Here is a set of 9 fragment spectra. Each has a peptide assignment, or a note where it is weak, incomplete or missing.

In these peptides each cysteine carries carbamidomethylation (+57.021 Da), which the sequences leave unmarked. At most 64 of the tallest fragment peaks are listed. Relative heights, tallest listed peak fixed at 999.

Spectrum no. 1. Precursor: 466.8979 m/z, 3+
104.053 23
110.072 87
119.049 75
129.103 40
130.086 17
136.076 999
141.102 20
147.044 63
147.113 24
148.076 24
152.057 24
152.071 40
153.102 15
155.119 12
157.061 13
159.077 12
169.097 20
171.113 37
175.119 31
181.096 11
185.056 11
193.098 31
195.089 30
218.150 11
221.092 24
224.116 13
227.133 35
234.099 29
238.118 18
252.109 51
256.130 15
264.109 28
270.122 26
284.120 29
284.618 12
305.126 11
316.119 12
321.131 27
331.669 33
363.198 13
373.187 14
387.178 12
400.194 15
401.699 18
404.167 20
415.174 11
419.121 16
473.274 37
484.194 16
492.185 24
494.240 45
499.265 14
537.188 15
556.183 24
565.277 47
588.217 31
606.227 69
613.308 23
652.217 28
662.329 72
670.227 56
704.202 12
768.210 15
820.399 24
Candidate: RSSSVNLT[+79.9663]PSAAK picked at isotope +1 - 65% or RSSS[+79.9663]VNLTPSAAK picked at isotope +1 - 5% or something unlisted - 30%
Observed mass: 1397.672 Da (M+1 peak)
Peaks accounted for, taking the likeliest candidate:
129.10: y(1)-H2O
130.09: y(1)-NH3
147.11: y(1)
218.15: y(2)
400.19: b(4)-H2O
473.27: y(5)
499.27: b(5)-H2O
613.31: b(6)-H2O

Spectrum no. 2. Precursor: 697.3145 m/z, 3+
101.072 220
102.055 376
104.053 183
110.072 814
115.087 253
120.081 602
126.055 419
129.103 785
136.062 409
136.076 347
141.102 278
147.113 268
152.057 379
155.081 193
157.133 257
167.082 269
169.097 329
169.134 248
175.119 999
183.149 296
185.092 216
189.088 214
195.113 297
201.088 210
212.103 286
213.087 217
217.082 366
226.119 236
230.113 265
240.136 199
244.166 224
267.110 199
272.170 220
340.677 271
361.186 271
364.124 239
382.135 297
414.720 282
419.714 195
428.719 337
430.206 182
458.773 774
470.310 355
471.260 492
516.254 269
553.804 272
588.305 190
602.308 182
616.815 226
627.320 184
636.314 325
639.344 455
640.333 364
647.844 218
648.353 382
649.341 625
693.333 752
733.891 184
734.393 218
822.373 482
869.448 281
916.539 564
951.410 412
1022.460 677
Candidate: ARSDS[+79.9663]KASAIAEEGPNYSR picked at isotope +1 - 60% or ARSDSKAS[+79.9663]AIAEEGPNYSR picked at isotope +1 - 30%
Source protein: AB hydrolase-1 domain-containing protein (NCU11287, A7UWH6); Organism: Neurospora crassa; Observed mass: 2088.922 Da (M+1 peak)
Peaks accounted for, taking the likeliest candidate:
102.06: E immonium
136.08: Y immonium
175.12: y(1)
212.10: internal ASA-H2O
230.11: internal ASA
428.72: b(9)-H3PO4^2
430.21: b(4)
627.32: b(6)-H3PO4
636.31: y(5)
693.33: y(6)
822.37: y(7)
951.41: y(8)
1022.46: y(9)

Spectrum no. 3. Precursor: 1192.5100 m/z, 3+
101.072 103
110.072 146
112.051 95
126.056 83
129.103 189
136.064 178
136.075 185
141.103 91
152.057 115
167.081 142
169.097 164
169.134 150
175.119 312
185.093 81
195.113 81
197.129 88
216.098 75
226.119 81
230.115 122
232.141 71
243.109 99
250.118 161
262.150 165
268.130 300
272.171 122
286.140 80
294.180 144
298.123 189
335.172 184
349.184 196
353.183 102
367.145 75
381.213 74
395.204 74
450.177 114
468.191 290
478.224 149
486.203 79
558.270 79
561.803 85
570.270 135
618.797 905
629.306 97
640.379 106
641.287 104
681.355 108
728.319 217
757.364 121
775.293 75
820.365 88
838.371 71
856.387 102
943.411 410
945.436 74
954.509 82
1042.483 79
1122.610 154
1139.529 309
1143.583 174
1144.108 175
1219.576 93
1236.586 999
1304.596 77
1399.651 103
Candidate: SMPST[+79.9663]PATT[+79.9663]PPGSTIQSMQNYPPVSQSYESSR picked at isotope +2 - 15% or SMPS[+79.9663]TPATT[+79.9663]PPGSTIQSMQNYPPVSQSYESSR picked at isotope +2 - 10% or S[+79.9663]MPSTPATT[+79.9663]PPGSTIQSMQNYPPVSQSYESSR picked at isotope +2 - 5% or SMPSTPATT[+79.9663]PPGSTIQS[+79.9663]MQNYPPVSQSYESSR picked at isotope +2 - 5% or something unlisted - 65%
Observed mass: 3574.508 Da (M+2 peak)
Peaks accounted for, taking the likeliest candidate:
101.07: Q immonium
136.08: Y immonium
141.10: internal PA-CO
167.08: internal PS-H2O
169.10: internal PA
169.13: internal PV-CO
175.12: y(1)
185.09: internal PS
195.11: internal PP
197.13: internal PV
216.10: internal QS
243.11: internal QN
262.15: y(2)
294.18: internal PPV
298.12: b(3)-H2O
349.18: y(3)
381.21: internal PPVS
478.22: y(4)
486.20: b(5)-H3PO4
570.27: y(10)^2
618.80: y(11)^2
641.29: y(5)
728.32: y(6)
838.37: y(7)-H2O
856.39: y(7)
943.41: y(8)
1042.48: y(9)
1139.53: y(10)
1219.58: y(11)-NH3
1236.59: y(11)
1399.65: y(12)

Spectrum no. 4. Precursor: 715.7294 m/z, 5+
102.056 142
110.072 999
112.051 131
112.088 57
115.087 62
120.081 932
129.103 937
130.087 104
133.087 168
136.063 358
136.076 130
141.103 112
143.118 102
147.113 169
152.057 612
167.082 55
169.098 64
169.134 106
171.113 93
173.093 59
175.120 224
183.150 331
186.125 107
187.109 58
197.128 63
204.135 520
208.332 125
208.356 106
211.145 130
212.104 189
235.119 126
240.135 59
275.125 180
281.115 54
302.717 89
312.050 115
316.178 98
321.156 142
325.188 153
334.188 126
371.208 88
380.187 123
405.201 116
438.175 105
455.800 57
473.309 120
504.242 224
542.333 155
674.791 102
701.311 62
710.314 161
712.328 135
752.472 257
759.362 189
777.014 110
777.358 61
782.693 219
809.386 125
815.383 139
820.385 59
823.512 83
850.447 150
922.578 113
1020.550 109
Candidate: VPHHTDYKGEPLNTNGVNGEHLSTS[+79.9663]PAHGGADGK picked at isotope +1 - 20% or VPHHTDYKGEPLNTNGVNGEHLS[+79.9663]TSPAHGGADGK picked at isotope +1 - 10% or VPHHT[+79.9663]DYKGEPLNTNGVNGEHLSTSPAHGGADGK picked at isotope +1 - 10% or VPHHTDYKGEPLNT[+79.9663]NGVNGEHLSTSPAHGGADGK picked at isotope +1 - 5% or something unlisted - 55%
Observed mass: 3573.611 Da (M+1 peak)
Peaks accounted for, taking the likeliest candidate:
102.06: E immonium
110.07: H immonium
129.10: y(1)-H2O
130.09: y(1)-NH3
136.08: Y immonium
147.11: y(1)
169.13: a(2)
186.13: y(2)-H2O
187.11: y(2)-NH3
197.13: b(2)
204.14: y(2)
316.18: b(3)-H2O
321.16: y(7)^2
325.19: internal PLN
334.19: b(3)
405.20: y(9)^2
438.18: internal NGEH
504.24: y(6)
712.33: y(8)
809.39: y(9)

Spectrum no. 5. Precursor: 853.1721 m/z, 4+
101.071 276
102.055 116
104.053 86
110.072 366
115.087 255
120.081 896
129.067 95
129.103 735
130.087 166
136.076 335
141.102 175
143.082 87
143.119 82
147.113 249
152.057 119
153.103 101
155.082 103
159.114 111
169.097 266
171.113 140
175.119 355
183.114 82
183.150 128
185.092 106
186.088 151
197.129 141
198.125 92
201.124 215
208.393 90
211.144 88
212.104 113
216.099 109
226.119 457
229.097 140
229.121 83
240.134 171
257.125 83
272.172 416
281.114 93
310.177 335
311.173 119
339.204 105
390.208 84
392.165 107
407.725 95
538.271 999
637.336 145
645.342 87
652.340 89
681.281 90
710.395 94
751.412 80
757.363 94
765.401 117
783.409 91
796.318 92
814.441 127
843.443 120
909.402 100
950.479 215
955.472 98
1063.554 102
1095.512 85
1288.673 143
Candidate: KKAS[+79.9663]TTSQLSVDLEDEHGIPQIGQQVPMYK picked at isotope +2 - 30% or KKASTTS[+79.9663]QLSVDLEDEHGIPQIGQQVPMYK picked at isotope +2 - 25% or KKAST[+79.9663]TSQLSVDLEDEHGIPQIGQQVPMYK picked at isotope +2 - 15% or KKASTT[+79.9663]SQLSVDLEDEHGIPQIGQQVPMYK picked at isotope +2 - 15% or something unlisted - 15%
Source protein: Altered inheritance of mitochondria protein 21 (NCU04757, Q7S696); Organism: Neurospora crassa; Observed mass: 3408.659 Da (M+2 peak)
Peaks accounted for, taking the likeliest candidate:
101.07: Q immonium
102.06: E immonium
104.05: M immonium
110.07: H immonium
129.10: b(2)^2
130.09: y(1)-NH3
136.08: Y immonium
147.11: y(1)
310.18: y(2)
339.20: internal IPQ
392.17: internal PMY
407.73: b(8)-H3PO4^2
538.27: y(4)
637.34: y(5)
652.34: internal PQIGQQ
765.40: y(6)
814.44: b(8)-H3PO4
950.48: y(8)
1063.55: y(9)
1095.51: b(10)-NH3
1288.67: y(11)

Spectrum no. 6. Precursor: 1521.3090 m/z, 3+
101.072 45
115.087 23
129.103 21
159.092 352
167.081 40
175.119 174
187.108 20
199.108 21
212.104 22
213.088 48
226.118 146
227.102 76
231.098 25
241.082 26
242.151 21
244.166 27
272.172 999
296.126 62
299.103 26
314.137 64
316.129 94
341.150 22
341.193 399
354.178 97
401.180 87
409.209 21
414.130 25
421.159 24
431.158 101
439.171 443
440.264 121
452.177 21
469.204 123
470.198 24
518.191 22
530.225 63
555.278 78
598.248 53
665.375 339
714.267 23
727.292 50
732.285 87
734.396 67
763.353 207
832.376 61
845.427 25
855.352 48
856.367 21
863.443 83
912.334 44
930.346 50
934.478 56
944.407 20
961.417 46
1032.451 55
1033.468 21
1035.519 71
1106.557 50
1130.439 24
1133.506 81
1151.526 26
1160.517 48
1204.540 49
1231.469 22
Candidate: DVWEDSPESLQLQTEVSTPQQDEEQTEEATAES[+79.9663]PQVS[+79.9663]PR picked at isotope +2 - 70% or something unlisted - 30%
Observed mass: 4560.905 Da (M+2 peak)
Peaks accounted for:
101.07: Q immonium
159.09: W immonium
175.12: y(1)
187.11: a(2)
199.11: internal TP
213.09: internal TE-H2O
226.12: internal PQ
227.10: internal PE
231.10: internal TE
242.15: internal LQ
272.17: y(2)
296.13: internal SPE-H2O
314.14: internal SPE
316.13: internal WE
341.19: y(3)-H3PO4
354.18: internal PQQ
401.18: b(3)
421.16: y(3)-H2O
431.16: internal WED
439.17: y(3)
440.26: y(4)-H3PO4
469.20: internal PQQD
518.19: internal WEDS
530.23: b(4)
555.28: internal PESLQ
598.25: internal PQQDE
665.38: y(6)-H3PO4
714.27: b(6)-H2O
727.29: internal PQQDEE
732.29: b(6)
763.35: y(6)
832.38: y(7)-H3PO4
912.33: y(7)-H2O
930.35: y(7)
961.42: y(8)-H3PO4
1032.45: y(9)-H3PO4
1130.44: y(9)
1133.51: y(10)-H3PO4
1204.54: y(11)-H3PO4
1231.47: y(10)

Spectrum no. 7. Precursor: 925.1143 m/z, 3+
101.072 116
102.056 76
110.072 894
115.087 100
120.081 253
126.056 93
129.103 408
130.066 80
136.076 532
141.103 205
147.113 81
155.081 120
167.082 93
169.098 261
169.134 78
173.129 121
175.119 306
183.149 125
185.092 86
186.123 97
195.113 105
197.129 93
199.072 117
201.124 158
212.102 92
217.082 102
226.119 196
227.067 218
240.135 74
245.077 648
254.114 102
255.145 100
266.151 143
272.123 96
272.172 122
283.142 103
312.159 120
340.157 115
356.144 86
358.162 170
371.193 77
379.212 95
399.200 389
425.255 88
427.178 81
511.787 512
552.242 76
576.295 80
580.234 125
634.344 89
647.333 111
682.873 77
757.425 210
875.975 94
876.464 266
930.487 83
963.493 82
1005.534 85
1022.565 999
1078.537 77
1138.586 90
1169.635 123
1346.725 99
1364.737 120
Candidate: SGKGS[+79.9663]PPSSVSPVSMHFPPAPTTPVSR picked at isotope +2 - 25% or S[+79.9663]GKGSPPSSVSPVSMHFPPAPTTPVSR picked at isotope +2 - 20% or SGKGSPPSSVS[+79.9663]PVSMHFPPAPTTPVSR picked at isotope +2 - 10% or something unlisted - 45%
Observed mass: 2772.321 Da (M+2 peak)
Peaks accounted for, taking the likeliest candidate:
110.07: H immonium
120.08: F immonium
175.12: y(1)
254.11: internal PSS-H2O
255.15: b(3)-H2O
266.15: internal PPA
272.12: internal PSS
371.19: internal PSSV
379.21: y(7)^2
399.20: b(5)-H3PO4
511.79: y(10)^2
757.43: y(7)
1005.53: y(10)-NH3
1022.57: y(10)
1169.64: y(11)

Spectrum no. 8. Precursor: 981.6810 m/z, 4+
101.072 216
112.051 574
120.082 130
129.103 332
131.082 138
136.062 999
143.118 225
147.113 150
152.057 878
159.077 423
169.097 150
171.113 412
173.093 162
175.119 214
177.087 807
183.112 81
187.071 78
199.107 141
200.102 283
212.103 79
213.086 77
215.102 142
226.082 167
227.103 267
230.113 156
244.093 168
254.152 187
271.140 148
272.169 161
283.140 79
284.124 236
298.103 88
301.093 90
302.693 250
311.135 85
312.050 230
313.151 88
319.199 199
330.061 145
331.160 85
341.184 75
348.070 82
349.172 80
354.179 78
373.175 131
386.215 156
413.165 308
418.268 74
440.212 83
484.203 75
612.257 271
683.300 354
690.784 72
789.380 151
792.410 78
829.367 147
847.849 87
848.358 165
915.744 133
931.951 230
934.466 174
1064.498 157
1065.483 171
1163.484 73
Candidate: VAIDS[+79.9663]PDKTDEEANEPEGEAQAPTNGTTEQAGAAVTASA picked at isotope +1 - 50% or something unlisted - 50%
Observed mass: 3922.695 Da (M+1 peak)
Peaks accounted for:
101.07: Q immonium
143.12: a(2)
159.08: y(2)-H2O
171.11: b(2)
177.09: y(2)
230.11: y(3)-H2O
331.16: y(4)-H2O
349.17: y(4)
690.78: b(12)^2
847.85: b(15)^2
848.36: b(15)^2 isotope

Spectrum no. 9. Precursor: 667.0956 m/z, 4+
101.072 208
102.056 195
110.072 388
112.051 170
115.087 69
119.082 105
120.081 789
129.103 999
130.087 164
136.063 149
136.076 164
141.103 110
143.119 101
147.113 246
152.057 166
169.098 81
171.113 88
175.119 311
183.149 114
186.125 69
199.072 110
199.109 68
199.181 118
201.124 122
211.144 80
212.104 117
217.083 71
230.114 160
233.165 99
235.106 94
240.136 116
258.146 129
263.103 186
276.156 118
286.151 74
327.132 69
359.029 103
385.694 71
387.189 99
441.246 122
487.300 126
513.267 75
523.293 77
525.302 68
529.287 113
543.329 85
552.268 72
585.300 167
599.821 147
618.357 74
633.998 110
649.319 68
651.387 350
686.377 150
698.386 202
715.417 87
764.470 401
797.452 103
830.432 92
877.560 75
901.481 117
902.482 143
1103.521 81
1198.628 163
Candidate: KPTGGPLLLFDTQPSEAKS[+79.9663]LVEEK picked at isotope +1 - 80% or KPTGGPLLLFDTQPS[+79.9663]EAKSLVEEK picked at isotope +1 - 5%
Source protein: 26S proteasome regulatory subunit RPN2 (rpn-2, Q7S0G3); Organism: Neurospora crassa; Observed mass: 2664.353 Da (M+1 peak)
Peaks accounted for, taking the likeliest candidate:
101.07: Q immonium
102.06: E immonium
120.08: F immonium
129.10: y(1)-H2O
130.09: y(1)-NH3
147.11: y(1)
212.10: internal GGP
258.15: y(2)-H2O
276.16: y(2)
387.19: y(3)-H2O
441.25: b(5)
513.27: internal PSEAK
523.29: internal PTGGPL
585.30: y(21)^4
599.82: y(11)-H3PO4^2
651.39: b(7)
686.38: y(6)-H3PO4
764.47: b(8)
877.56: b(9)
1198.63: y(11)-H3PO4

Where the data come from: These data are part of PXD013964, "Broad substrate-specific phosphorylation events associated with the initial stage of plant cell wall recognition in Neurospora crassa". Species: Neurospora crassa. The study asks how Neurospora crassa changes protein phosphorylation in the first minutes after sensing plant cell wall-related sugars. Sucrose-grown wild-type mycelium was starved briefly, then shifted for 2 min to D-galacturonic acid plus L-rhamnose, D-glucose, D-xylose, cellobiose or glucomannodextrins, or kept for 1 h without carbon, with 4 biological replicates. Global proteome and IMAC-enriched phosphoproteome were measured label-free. For digestion, trypsin was used. Analysis was carried out on Q Exactive.